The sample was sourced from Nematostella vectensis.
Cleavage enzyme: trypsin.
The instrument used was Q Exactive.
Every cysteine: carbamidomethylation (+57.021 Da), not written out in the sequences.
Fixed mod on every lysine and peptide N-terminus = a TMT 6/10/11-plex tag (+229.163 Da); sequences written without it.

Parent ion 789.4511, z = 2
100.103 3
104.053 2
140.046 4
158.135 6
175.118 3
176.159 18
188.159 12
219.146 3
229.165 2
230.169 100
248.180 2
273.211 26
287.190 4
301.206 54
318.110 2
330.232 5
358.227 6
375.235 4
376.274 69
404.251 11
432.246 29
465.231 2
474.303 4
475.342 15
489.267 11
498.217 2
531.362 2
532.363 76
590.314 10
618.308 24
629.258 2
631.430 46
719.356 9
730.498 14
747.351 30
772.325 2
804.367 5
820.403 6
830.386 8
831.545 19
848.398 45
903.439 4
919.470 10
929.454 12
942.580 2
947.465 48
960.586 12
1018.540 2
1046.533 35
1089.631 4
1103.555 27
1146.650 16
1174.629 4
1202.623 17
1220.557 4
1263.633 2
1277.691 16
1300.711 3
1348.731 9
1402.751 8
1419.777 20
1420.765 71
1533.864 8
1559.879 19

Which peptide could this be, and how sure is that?
1. AMGEETVVGVK (99%)

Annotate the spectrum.
104.053 is immonium M | 230.169 is cleaved tag | 273.211 is a(1) | 301.206 is b(1) | 318.110 is int MGE | 376.274 is y(1) | 404.251 is a(2) | 432.246 is b(2) | 475.342 is y(2) | 489.267 is b(3) | 532.363 is y(3) | 590.314 is a(4) | 618.308 is b(4) | 631.430 is y(4) | 719.356 is a(5) | 730.498 is y(5) | 747.351 is b(5) | 820.403 is a(6) | 830.386 is b(6)-H2O | 831.545 is y(6) | 848.398 is b(6) | 919.470 is a(7) | 929.454 is b(7)-H2O | 942.580 is y(7)-H2O | 947.465 is b(7) | 960.586 is y(7) | 1018.540 is a(8) | 1046.533 is b(8) | 1089.631 is y(8) | 1103.555 is b(9) | 1146.650 is y(9) | 1174.629 is a(10) | 1202.623 is b(10) | 1277.691 is y(10)